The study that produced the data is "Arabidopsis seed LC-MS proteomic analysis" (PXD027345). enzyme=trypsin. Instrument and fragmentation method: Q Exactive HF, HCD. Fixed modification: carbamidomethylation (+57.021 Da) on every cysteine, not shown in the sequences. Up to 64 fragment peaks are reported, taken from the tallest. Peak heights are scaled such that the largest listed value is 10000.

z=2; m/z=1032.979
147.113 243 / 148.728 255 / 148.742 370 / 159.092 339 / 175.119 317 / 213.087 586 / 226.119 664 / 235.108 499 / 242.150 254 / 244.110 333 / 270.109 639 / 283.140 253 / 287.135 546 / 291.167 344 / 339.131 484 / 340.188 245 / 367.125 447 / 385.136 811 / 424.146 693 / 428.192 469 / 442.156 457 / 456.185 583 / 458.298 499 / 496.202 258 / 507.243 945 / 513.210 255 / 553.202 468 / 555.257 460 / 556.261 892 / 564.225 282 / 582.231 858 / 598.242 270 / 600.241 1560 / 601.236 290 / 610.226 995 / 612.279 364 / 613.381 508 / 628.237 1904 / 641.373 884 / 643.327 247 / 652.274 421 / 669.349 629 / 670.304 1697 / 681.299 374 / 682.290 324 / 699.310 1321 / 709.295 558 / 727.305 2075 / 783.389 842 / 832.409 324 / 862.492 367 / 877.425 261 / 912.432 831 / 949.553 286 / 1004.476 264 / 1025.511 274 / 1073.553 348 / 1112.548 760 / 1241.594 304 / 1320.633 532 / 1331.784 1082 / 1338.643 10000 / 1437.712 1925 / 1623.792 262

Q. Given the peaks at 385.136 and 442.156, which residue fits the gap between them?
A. The match is glycine (G): gap 57.020, residue mass 57.021.

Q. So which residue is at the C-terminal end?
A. It is lysine (K).

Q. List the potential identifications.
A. N[Deamidated]GPDGWVPESIEIYSEGSK (near certain)

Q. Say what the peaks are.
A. 147.11 is y1+; 159.09 is imm(W); 213.09 is int(PD); 244.11 is int(GW); 270.11 is b3+; 291.17 is y3+; 367.13 is b4-H2O+; 385.14 is b4+; 424.15 is b5-H2O+; 442.16 is b5+; 456.19 is int(PDGW); 507.24 is y5+; 555.26 is int(PDGWV); 556.26 is int(PESIE); 600.24 is a6+; 610.23 is b6-H2O+; 628.24 is b6+; 669.35 is int(PESIEI); 670.30 is y6+; 699.31 is a7+; 709.30 is b7-H2O+; 727.31 is b7+; 783.39 is y7+; 912.43 is y8+; 1025.51 is y9+; 1112.55 is y10+; 1241.59 is y11+; 1320.63 is y12-H2O+; 1338.64 is y12+; 1437.71 is y13+; 1623.79 is y14+

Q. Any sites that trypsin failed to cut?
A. No missed sites.